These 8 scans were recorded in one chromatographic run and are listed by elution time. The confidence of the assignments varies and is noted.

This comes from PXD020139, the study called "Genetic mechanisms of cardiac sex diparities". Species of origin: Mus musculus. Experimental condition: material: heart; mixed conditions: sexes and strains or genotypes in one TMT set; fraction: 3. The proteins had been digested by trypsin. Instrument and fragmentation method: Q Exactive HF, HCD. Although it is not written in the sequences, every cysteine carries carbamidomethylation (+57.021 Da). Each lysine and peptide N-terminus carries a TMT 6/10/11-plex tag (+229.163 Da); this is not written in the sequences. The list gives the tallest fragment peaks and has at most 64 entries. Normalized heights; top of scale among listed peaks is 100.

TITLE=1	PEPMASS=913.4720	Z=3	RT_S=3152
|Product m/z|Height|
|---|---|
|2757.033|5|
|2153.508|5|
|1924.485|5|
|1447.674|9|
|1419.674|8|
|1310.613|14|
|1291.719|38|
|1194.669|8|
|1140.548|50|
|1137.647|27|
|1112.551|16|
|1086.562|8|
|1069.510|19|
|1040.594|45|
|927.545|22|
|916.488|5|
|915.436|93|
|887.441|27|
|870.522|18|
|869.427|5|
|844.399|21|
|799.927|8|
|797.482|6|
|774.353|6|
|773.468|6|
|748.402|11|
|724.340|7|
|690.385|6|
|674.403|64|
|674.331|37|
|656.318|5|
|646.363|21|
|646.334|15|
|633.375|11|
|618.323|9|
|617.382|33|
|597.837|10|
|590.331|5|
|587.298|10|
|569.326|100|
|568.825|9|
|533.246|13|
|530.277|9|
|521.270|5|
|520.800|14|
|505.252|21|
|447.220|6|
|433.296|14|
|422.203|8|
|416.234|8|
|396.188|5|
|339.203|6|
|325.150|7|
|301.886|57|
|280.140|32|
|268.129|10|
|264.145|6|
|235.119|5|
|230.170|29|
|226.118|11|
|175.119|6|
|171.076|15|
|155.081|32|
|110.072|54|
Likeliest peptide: GENGSP[+15.9949]GAPGAP[+15.9949]GHPGPP[+15.9949]GPVGPSGK
Certainty: more likely than not, 75%
Competing matches: other [less likely, 25%]
Explained peaks:
569.326	y10^2+
915.436	b8
674.403	y5
110.072	imm. H
1140.548	b11
1040.594	y9
1291.719	y12
674.331	b5
617.382	y4
155.081	int(PG)
230.170	tag ion
1137.647	y10
887.441	a8
927.545	y8
646.363	y12^2+
844.399	b7
1069.510	b10
870.522	y7
1112.551	a11
171.076	int(P[+15.9949]G)
646.334	a5
433.296	y2
1310.613	b13
520.800	y9^2+
533.246	int(PGAP[+15.9949]GH)
226.118	int(GAP)
268.129	int(GPP[+15.9949])
597.837	y11^2+
587.298	b4
1447.674	b14
530.277	b3
416.234	b2
422.203	int(PGPP[+15.9949]G)
1194.669	y11
1419.674	a14
799.927	y15^2+
724.340	b14^2+
325.150	int(GPP[+15.9949]G)
773.468	y6
656.318	b5-18
521.270	int(PP[+15.9949]GPVG)
235.119	int(HP)
396.188	int(P[+15.9949]GAPG)

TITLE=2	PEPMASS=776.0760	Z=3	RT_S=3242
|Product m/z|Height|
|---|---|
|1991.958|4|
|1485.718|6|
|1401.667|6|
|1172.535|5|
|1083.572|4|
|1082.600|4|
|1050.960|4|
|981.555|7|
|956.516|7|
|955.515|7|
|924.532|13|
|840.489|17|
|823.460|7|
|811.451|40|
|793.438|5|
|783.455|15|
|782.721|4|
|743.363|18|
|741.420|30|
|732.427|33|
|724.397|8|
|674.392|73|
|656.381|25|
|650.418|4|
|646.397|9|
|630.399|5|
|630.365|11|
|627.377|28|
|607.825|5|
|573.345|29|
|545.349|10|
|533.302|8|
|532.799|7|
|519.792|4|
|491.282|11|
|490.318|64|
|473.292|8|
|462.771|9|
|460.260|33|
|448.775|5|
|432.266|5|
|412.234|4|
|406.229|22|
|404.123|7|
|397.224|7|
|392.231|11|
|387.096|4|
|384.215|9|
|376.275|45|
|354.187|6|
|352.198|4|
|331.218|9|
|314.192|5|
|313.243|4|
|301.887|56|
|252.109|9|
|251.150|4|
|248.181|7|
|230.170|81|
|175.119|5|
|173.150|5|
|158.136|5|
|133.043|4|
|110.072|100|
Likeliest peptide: TEITHLGTCQDVNHNK as its M+1 isotope
Certainty: almost certain, 99%
Formula: C92[13C]8H163N27[15N]2O32S
Explained intensity: 80%
Explained peaks:
110.072	imm. H
230.170	tag ion
674.392	b4
490.318	y2
376.275	y1
811.451	b5
460.260	b2
741.420	y4
573.345	b3
627.377	y3
656.381	b4-18
406.229	b5^2+
743.363	b11^2+
840.489	y5
783.455	a5
924.532	b6
491.282	b7^2+
545.349	a3
462.771	b6^2+
331.218	b1
646.397	a4
252.109	int(NH)
473.292	y2-17
533.302	b8-18^2+ M+1
724.397	y4-17
823.460	y5-17
981.555	b7
397.224	b5-18^2+
956.516	y6 M+1
532.799	b8-18^2+
404.123	int(CQD)
955.515	y6
1401.667	y10
1485.718	b11
314.192	y3^2+
432.266	a2
793.438	b5-18
251.150	int(HL)
1082.600	b8
1083.572	y7
412.234	y5-17^2+
352.198	int(ITH)
133.043	imm. C(cam)

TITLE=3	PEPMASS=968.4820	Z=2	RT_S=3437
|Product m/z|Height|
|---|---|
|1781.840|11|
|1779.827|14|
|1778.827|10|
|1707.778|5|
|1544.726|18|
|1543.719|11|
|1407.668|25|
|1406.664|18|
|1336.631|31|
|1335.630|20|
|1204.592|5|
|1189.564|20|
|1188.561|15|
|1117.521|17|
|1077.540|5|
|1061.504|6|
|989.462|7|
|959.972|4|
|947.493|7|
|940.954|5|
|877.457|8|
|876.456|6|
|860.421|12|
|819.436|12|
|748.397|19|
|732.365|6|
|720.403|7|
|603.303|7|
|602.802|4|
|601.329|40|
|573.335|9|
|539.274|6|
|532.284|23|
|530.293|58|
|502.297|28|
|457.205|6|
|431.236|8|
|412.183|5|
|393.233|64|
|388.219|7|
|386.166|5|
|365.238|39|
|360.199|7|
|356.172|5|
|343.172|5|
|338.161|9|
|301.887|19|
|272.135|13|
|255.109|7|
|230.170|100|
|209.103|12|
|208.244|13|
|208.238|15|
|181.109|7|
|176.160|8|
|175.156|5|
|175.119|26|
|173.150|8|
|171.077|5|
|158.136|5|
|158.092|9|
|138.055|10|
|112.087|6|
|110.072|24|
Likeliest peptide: YHAFAGAEQAETAANR
Certainty: almost certain, 99%
Formula: C81[13C]4H127N24[15N]O27
Precursor mass error: +2.9 ppm
Explained intensity: 79%
Explained peaks:
230.170	tag ion
393.233	b1
530.293	b2
601.329	b3
365.238	a1
1336.631	y13 M+1
502.297	a2
175.119	y1
1407.668	y14 M+1
110.072	imm. H
532.284	y5
1189.564	y12 M+1
1335.630	y13
748.397	b4
1544.726	y15 M+1
1406.664	y14
1117.521	y11
1188.561	y12
272.135	y2-17
860.421	y8
209.103	int(HA)
819.436	b5
1543.719	y15
158.092	y1-17
573.335	a3
431.236	y4
360.199	y3
181.109	int(HA-28)
720.403	a4
947.493	b7
989.462	y9
732.365	y7
876.456	b6
112.087	imm. R-17
356.172	int(HAF)
386.166	int(GAEQ)
343.172	y3-17
1204.592	b9
959.972	prec-17^2+
602.802	b9^2+

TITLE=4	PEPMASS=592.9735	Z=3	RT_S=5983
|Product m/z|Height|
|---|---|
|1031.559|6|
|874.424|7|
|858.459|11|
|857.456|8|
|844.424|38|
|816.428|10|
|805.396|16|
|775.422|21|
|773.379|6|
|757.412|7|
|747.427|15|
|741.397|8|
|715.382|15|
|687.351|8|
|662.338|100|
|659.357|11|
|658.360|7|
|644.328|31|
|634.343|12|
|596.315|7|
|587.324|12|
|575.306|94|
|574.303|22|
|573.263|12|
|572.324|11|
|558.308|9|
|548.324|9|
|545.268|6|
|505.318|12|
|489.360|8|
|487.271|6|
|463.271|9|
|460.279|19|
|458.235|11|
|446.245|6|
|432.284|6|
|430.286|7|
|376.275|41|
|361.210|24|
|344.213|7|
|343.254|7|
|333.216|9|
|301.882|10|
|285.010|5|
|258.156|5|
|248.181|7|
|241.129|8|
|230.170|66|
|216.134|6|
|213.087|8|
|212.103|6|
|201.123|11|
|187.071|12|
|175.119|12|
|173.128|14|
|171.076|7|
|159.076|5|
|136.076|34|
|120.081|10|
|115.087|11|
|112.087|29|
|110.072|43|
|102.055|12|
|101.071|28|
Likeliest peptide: MVDSLQTSLDAET[-18.0106]R
Certainty: highly likely, 90%
Formula: C71[13C]4H126N19[15N]O27S
Precursor mass error: +3.4 ppm
Explained intensity: 51%
Explained peaks:
662.338	b4
575.306	b3
230.170	tag ion
644.328	b4-18
112.087	imm. R-17
101.071	imm. Q
361.210	b1
775.422	b5
460.279	b2
747.427	a5
634.343	a4
102.055	imm. E
573.263	y5
175.119	y1
458.235	y4
333.216	a1
241.129	y2-17
874.424	y8
757.412	b5-18
773.379	y7
432.284	a2
258.156	y2

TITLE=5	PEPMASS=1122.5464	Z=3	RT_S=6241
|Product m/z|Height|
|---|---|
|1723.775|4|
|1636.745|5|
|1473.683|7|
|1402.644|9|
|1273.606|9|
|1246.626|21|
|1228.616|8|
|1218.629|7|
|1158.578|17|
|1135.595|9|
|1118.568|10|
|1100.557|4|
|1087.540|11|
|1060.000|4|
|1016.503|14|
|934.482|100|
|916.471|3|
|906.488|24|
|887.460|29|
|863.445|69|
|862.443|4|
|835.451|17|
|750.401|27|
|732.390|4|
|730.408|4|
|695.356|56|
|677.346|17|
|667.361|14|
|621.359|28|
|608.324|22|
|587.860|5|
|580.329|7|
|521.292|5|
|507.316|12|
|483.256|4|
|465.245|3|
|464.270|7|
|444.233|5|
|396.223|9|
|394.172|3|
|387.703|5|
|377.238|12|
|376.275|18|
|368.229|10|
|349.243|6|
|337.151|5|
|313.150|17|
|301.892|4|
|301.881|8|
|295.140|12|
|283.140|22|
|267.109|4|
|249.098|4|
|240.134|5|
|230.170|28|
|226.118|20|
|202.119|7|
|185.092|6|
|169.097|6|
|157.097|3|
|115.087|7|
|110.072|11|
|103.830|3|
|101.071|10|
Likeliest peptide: FSGSSPAAPSQPQGLSYAEDAAEHENMK as its M+1 isotope
Certainty: almost certain, 99%
Formula: C139[13C]8H224N36[15N]2O50S
Explained intensity: 91%
Explained peaks:
934.482	b8
863.445	b7
695.356	b5
887.460	y5
621.359	y3
230.170	tag ion
750.401	y4
906.488	a8
608.324	b4
283.140	int(PQG)
1246.626	b11
226.118	int(QP)
376.275	y1
677.346	b5-18
835.451	a7
313.150	int(PSQ)
1158.578	y8
1016.503	y6
667.361	a5
377.238	b1
507.316	y2
295.140	int(PSQ-18)
1087.540	y7
110.072	imm. H
101.071	imm. Q
1118.568	b10
1273.606	y9
1402.644	y10
396.223	int(PQGL)
1228.616	b11-18
1473.683	y11
580.329	a4
464.270	b2
1218.629	a11
169.097	int(PA)
185.092	int(SP)
349.243	a1
240.134	int(PAA)
521.292	b3
1636.745	y12
444.233	y5^2+
1723.775	y13
267.109	int(EH)
1060.000	y17^2+
249.098	int(EH-18)
732.390	y4-18
483.256	int(PQGLS)
1100.557	b10-18
157.097	int(SP-28)
916.471	b8-18

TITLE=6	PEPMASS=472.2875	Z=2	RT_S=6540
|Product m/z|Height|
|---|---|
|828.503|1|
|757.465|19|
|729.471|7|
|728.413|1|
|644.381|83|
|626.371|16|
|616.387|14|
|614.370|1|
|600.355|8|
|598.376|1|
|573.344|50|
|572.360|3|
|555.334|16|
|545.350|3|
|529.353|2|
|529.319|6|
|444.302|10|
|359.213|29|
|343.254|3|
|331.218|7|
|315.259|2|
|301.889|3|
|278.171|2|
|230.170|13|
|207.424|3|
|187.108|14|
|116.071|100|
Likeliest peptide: EITALAP
Certainty: highly likely, 95%
Formula: C40[13C]4H75N8[15N]O13
Precursor mass error: +1.7 ppm
Explained intensity: 91%
Explained peaks:
116.071	y1
644.381	b4
573.344	b3
359.213	b1
757.465	b5
626.371	b4-18
555.334	b3-18
616.387	a4
187.108	y2
230.170	tag ion
444.302	a2
729.471	a5
331.218	a1
545.350	a3
828.503	b6

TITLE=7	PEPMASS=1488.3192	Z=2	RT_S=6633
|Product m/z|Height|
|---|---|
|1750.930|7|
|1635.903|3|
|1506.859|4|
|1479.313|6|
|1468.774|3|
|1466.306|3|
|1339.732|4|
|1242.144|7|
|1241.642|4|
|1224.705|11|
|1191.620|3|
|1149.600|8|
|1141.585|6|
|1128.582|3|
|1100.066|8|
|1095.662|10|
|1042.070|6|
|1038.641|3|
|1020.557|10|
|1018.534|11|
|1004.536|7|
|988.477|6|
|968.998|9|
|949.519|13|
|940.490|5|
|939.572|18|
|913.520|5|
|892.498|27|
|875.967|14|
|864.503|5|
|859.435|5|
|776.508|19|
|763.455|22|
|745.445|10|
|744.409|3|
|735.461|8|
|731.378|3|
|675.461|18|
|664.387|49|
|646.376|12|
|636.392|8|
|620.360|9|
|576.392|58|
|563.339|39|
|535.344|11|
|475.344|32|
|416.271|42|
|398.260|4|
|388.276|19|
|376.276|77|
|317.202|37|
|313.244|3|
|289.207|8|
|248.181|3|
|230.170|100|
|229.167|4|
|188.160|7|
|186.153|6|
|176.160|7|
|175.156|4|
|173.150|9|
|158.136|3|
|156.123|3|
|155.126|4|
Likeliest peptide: SVFTVEGAEKEDEGVYTVTVK as its M+1 isotope
Certainty: almost certain, 99%
Formula: C125[13C]12H219N26[15N]3O43
Explained intensity: 90%
Explained peaks:
230.170	tag ion
376.276	y1
576.392	y3
664.387	b4
416.271	b2
563.339	b3
317.202	b1
475.344	y2
892.498	b6
763.455	b5
388.276	a2
776.508	y5
939.572	y6
675.461	y4
875.967	b12^2+
949.519	b7
646.376	b4-18
1018.534	b15^2+
535.344	a3
1224.705	y9
1020.557	b8
1095.662	y8
745.445	b5-18
968.998	b14^2+
636.392	a4
1149.600	b9
289.207	a1
735.461	a5
1100.066	b16^2+
1750.930	b12
1242.144	b19-17^2+
1141.585	b17-18^2+
1042.070	y15^2+
1479.313	prec-17^2+
913.520	y12^2+
940.490	b13^2+
864.503	a6
398.260	b2-18
1339.732	y10
1241.642	b19-18^2+
1506.859	b10
1191.620	b18-17^2+
731.378	int(EKED)
1468.774	y11
1635.903	b11
1038.641	y7

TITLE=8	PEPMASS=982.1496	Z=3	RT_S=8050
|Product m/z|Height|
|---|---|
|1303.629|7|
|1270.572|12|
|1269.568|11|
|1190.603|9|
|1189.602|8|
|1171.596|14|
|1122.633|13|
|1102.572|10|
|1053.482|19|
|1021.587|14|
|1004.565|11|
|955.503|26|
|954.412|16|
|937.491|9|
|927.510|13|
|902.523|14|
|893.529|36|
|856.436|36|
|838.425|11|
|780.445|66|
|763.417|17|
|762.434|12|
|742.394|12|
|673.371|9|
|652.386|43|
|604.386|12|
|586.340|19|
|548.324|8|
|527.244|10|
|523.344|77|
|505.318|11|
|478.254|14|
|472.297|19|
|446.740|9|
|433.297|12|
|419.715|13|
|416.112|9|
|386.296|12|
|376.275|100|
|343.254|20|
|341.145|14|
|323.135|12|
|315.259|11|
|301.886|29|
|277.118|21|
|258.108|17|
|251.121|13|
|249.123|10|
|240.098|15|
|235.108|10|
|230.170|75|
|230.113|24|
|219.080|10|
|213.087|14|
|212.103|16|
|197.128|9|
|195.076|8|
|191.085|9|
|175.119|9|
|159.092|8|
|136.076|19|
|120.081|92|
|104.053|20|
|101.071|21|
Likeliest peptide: IEGGSS[+79.9663]NVFSMFEQTQIQEFK
Certainty: highly likely, 95%
Competing matches: IEGGS[+79.9663]SNVFSMFEQTQIQEFK [less likely, 5%]
Localization is not certain.
Formula: C122[13C]8H201N28[15N]2O43PS
Precursor mass error: +4.7 ppm
Explained intensity: 76%
Explained peaks (top candidate):
376.275	y1
120.081	imm. F
523.344	y2
230.170	tag ion
780.445	y4
652.386	y3
893.529	y5
856.436	b7-98
955.503	b8-98
230.113	int(QT)
101.071	imm. Q
277.118	int(FE)
343.254	b1
104.053	imm. M
472.297	b2
1053.482	b8
586.340	b4
763.417	y4-17
258.108	int(EQ)
954.412	b7
212.103	int(QT-18)
240.098	int(EQ-18)
1021.587	y6
1122.633	y7
742.394	b6-98
1270.572	b10-18 M+1
762.434	y4-18
315.259	a1
1269.568	b10-18
1004.565	y6-17
1102.572	b9-98
235.108	int(FS)
219.080	int(SM)
249.123	int(FE-28)
673.371	b5
1190.603	b10-98 M+1
191.085	int(SM-28)
1189.602	b10-98